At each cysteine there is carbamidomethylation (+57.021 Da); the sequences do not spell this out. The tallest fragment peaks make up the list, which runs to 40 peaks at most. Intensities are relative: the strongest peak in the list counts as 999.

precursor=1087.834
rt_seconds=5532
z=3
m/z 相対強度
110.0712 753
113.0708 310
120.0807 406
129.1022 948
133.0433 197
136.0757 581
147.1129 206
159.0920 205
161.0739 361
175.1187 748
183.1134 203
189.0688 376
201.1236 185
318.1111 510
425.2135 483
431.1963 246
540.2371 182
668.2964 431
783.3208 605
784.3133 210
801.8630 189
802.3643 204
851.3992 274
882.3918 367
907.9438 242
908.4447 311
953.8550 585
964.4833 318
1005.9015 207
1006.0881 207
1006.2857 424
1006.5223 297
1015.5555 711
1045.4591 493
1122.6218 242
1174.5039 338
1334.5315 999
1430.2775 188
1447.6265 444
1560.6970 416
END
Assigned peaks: C(cam) immonium at 133.0433, Y immonium at 136.0757, a2 at 161.0739, y1 at 175.1187, b2 at 189.0688, b3 at 318.1111, y3 at 425.2135, b4 at 431.1963, y4 at 540.2371, y5 at 668.2964, y6 at 783.3208, b15++ at 801.8630, b15++ isotope at 802.3643, b16++ at 851.3992, y7 at 882.3918, b17++ at 907.9438, b17++ isotope at 908.4447, b18++ at 964.4833, y8 at 1045.4591, y9 at 1174.5039, y10 at 1334.5315, y11 at 1447.6265, y12 at 1560.6970
Plausible peptides:
- GMEILGNLCKAEDNGVLICEYVDQDSYR (confidence 99%)
Intensity explained: 60% | Cleavages seen: 15 of 27 | Organism: Homo sapiens | Precursor neutral mass: 3260.480 Da | Residues the ladder does not order: G1-M2, L5-G15, S26-Y27

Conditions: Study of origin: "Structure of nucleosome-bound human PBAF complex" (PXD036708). The material is from Homo sapiens. The sample: strain: Expi293F; material: purified recombinant PBAF complex bound to acetylated nucleosome; treatment: DSS cross-linking with ADP-BeF3. Enzyme used for proteolysis: trypsin. The peptide ions were fragmented by HCD; the mass spectrometer was Q Exactive.